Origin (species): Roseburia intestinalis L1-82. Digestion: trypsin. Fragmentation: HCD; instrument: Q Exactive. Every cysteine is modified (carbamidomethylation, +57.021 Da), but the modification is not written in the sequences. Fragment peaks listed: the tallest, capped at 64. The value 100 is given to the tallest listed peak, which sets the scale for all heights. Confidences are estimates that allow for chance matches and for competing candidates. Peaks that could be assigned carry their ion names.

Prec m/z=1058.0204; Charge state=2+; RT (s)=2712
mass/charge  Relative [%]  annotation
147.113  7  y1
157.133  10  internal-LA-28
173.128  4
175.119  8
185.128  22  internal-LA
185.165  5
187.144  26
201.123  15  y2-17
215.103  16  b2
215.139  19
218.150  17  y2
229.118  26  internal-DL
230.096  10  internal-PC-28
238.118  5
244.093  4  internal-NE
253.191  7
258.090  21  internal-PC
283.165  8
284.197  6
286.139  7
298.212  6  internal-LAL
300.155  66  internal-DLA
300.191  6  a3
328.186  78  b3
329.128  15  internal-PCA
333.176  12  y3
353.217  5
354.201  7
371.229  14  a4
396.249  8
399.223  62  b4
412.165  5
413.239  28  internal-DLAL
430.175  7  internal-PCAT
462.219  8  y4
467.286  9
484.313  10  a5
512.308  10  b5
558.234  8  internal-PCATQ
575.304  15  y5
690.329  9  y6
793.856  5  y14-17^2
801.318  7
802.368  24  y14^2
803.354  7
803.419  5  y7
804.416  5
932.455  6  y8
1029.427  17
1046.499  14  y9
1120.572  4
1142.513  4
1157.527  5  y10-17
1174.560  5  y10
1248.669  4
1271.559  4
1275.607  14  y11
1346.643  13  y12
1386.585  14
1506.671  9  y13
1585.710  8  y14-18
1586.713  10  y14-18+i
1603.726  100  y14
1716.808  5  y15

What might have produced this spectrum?
VDLALPCATQNELDLEDAK
Confidence: 0.99
Lower-ranked matches: none

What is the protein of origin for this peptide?
Glutamate dehydrogenase (gdh, C7G5J4), residues 315 to 333.